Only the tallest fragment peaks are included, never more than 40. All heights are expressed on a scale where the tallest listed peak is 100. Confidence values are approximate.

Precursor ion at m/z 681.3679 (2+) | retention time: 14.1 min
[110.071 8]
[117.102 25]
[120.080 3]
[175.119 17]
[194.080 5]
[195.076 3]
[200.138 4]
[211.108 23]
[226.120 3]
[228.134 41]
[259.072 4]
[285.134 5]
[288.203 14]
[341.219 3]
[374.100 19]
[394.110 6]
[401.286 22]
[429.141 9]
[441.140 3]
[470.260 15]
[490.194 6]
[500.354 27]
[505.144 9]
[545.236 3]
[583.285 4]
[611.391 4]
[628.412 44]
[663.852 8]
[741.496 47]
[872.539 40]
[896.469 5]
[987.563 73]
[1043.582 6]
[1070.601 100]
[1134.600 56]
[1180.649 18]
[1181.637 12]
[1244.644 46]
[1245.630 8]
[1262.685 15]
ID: VQM[+15.9949]DMLQVLLR
Confidence: almost certain
Lower-ranked matches: none in contention
Modified residues: oxidation on M3
Elemental formula: C58H104N16O17S2
Explained intensity: 76%
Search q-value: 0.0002
Observed mass: 1360.721 Da
Fragment annotation:
[110.071 8] [none]
[117.102 25] [none]
[120.080 3] [none]
[175.119 17] [y1]
[194.080 5] [none]
[195.076 3] [none]
[200.138 4] [a2]
[211.108 23] [b2-NH3]
[226.120 3] [none]
[228.134 41] [b2]
[259.072 4] [none]
[285.134 5] [none]
[288.203 14] [y2]
[341.219 3] [int. LQV]
[374.100 19] [none]
[394.110 6] [int. M[+15.9949]DM]
[401.286 22] [y3]
[429.141 9] [none]
[441.140 3] [none]
[470.260 15] [none]
[490.194 6] [b4]
[500.354 27] [y4]
[505.144 9] [none]
[545.236 3] [none]
[583.285 4] [none]
[611.391 4] [y5-NH3]
[628.412 44] [y5]
[663.852 8] [none]
[741.496 47] [y6]
[872.539 40] [y7]
[896.469 5] [none]
[987.563 73] [y8]
[1043.582 6] [none]
[1070.601 100] [y9-CH4SO]
[1134.600 56] [y9]
[1180.649 18] [none]
[1181.637 12] [none]
[1244.644 46] [y10-H2O]
[1245.630 8] [y10-NH3]
[1262.685 15] [none]

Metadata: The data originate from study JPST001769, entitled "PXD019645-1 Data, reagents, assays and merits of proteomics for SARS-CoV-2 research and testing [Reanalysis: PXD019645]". Digested with trypsin. The instrument in this experiment was Orbitrap Fusion Lumos.